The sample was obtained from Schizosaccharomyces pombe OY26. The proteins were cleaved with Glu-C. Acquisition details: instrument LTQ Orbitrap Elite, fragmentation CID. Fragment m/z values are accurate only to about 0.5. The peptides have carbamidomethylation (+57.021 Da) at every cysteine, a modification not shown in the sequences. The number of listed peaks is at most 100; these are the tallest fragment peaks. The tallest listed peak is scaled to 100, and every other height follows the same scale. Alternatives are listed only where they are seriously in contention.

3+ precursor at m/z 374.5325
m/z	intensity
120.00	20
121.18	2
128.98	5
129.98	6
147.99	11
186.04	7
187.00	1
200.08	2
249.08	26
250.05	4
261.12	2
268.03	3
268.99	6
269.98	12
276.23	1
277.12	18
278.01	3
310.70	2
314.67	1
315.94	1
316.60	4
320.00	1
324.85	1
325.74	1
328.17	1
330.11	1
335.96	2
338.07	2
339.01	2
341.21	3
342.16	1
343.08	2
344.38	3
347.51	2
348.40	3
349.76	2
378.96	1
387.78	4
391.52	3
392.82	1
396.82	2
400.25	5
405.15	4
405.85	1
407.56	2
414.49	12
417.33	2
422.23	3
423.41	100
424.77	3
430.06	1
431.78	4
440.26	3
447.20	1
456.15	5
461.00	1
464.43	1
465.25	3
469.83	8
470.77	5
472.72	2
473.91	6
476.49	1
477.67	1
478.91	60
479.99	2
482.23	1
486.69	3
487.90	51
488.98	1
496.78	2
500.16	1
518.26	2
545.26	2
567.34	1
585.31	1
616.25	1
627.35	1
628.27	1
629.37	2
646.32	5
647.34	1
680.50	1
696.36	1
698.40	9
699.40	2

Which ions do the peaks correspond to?
423.41 [y7^2], 478.91 [b8-H2O^2 or y8-H2O^2], 487.90 [y8^2 or b8^2], 249.08 [a2], 120.00 [imm F], 277.12 [b2], 414.49 [y7-H2O^2], 147.99 [y1], 646.32 [y5], 387.78 [y6^2], 647.34 [y5 13C]

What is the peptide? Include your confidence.
1) FEAKQKELE: 0.99

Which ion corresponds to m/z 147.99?
The peak at m/z 147.99 is assigned to y1, which represents the last residue (E), charge 1+.

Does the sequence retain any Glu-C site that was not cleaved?
2 skipped, after E2 and E7.